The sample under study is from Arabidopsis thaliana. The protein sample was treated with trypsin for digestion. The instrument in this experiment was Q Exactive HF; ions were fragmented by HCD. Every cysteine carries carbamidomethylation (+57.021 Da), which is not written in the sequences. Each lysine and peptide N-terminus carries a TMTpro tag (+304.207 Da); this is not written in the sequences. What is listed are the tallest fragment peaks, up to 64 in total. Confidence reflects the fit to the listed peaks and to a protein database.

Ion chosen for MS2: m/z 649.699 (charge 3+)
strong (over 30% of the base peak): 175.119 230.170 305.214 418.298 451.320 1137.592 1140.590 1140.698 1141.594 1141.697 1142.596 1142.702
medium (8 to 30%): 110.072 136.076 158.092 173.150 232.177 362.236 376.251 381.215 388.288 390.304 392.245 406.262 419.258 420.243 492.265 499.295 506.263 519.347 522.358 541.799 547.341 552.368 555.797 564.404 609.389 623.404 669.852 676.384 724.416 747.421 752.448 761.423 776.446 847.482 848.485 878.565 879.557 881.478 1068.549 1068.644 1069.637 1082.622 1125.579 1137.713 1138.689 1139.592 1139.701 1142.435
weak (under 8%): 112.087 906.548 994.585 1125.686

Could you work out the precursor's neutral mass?
A neutral mass of 1946.075 Da follows from (m/z − 1.00728) × 3.

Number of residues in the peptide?
12 residues in total.

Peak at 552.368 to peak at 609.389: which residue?
The gap is 57.021, which matches glycine (G), residue mass 57.021.

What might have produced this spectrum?
RQGDSYVIN(+0.98)GTK
P(correct): 0.99

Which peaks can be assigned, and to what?
y1 = 451.320, y2 = 552.368, y3 = 609.389, y4 = 724.416, y5^2 = 419.258, b4 = 761.423, b4^2 = 381.215, b6^2 = 506.263, b7^2 = 555.797, b9^2 = 669.852, imm(R-17) = 112.087, imm(Y) = 136.076, intact tag = 305.214

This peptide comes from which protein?
Probable acyl-CoA dehydrogenase IBR3 (IBR3, Q8RWZ3), residues 576 to 587; it is shared, with other genes numbering 2.

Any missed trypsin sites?
The enzyme failed to cut after R1, giving a count of 1.

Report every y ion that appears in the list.
y1, y2, y3, y4 and y5.